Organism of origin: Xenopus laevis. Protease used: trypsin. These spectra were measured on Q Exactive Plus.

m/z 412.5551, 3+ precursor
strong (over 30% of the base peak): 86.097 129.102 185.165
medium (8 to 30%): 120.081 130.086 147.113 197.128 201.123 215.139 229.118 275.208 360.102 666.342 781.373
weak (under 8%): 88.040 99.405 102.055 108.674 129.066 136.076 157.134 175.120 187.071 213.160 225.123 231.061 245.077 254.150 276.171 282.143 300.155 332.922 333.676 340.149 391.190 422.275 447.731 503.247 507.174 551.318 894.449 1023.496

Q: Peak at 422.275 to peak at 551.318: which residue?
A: gap=129.043; residue=glutamate (E); residue mass=129.043

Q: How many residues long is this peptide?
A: 10 residues long.

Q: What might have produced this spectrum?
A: LVEIDDEFKK, probability 0.99

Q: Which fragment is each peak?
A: y1+ +K = 147.113, y2+ +K = 275.208, y3+ +F = 422.275, y4+ +E = 551.318, y5+ +D = 666.342, y5++ = 333.676, y6+ +D = 781.373, y6++ = 391.190, y7+ +I = 894.449, y7++ = 447.731, y8+ +E = 1023.496, b2+ +LV = 213.160, y1-H2O+ = 129.102, y1-NH3+ = 130.086, y8-H2O++ = 503.247, a2+ = 185.165, internal VE-CO = 201.123, internal VE = 229.118, internal DD = 231.061, internal DE = 245.077, internal FK = 276.171, internal DDE = 360.102, internal DDEF = 507.174, Imm-L/I = 86.097, Imm-D = 88.040, Imm-E = 102.055, Imm-F = 120.081

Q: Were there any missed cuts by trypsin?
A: Yes, 1: after K9.